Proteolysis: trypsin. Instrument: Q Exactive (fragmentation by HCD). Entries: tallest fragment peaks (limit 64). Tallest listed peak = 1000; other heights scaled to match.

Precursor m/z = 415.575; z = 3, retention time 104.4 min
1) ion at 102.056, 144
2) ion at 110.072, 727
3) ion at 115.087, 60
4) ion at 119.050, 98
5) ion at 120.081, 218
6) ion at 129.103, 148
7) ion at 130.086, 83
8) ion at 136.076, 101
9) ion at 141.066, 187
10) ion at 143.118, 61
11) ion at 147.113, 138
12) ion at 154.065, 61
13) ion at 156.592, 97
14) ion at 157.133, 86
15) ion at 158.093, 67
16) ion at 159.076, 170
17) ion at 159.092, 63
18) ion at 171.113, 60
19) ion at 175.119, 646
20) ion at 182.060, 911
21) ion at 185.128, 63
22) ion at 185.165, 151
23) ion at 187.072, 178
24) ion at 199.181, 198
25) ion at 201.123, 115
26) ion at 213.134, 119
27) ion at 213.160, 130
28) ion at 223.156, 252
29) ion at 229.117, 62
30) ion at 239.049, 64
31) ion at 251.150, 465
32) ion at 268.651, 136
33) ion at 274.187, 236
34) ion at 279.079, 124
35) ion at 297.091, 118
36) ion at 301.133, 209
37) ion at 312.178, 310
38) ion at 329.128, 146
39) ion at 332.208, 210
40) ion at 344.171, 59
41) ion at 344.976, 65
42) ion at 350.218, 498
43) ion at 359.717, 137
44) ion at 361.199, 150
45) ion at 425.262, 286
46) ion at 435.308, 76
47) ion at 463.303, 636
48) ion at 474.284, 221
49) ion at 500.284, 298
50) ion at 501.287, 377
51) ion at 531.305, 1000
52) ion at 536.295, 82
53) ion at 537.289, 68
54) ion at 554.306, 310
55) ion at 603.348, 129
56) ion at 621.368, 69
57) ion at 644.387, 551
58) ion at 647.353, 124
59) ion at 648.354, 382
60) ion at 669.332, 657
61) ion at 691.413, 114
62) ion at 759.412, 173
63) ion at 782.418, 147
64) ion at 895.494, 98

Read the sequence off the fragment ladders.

A precursor at m/z 415.575 with charge 3+ means a neutral mass of 1243.703 Da.

The y-ion series, read from the C-terminus, with a start of 19.018 (water plus a proton):
y1 175.119: +156.101 = R
y2 312.178: +137.059 = H
y3 425.262: +113.084 = L/I
y4 554.306: +129.044 = E
y5 669.332: +115.026 = D
y6 782.418: +113.086 = L/I
y7 895.494: +113.076 = L/I
From the final y ion to the full peptide (MH+): 349.22 = a stretch that the mass alone does not identify

The b series goes from the N-terminus, and its starting value is a proton (1.007):
b2 251.150: +250.143 = a gap (could be H + L/I, in either order)
b3 350.218: +99.068 = V
b4 463.303: +113.085 = L/I
b6 691.413: +228.110 = a gap (could be D + L/I, or E + V, or M + P, in either order)

From these steps alone: <gap 250.143>VLLDELHR. Any L could be I.

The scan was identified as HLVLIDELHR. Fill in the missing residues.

- HL: calculated 250.143, observed 250.143
Whole peptide: calculated 1243.704 Da, measured 1243.703.

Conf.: firm, 99%
Peak assignments: imm E (102.056) | imm H (110.072) | y2^2 (156.592) | y1-NH3 (158.093) | y1 (175.119) | internal-LV-CO (185.165) | internal-ID-CO (201.123) | y3^2 (213.134) | internal-LV (213.160) | a2 (223.156) | internal-ID (229.117) | b2 (251.150) | y4-H2O^2 (268.651) | y2 (312.178) | b3-H2O (332.208) | b3 (350.218) | y3 (425.262) | a4 (435.308) | b4 (463.303) | y4-H2O (536.295) | y4 (554.306) | y5 (669.332) | b6 (691.413) | y6 (782.418) | y7 (895.494)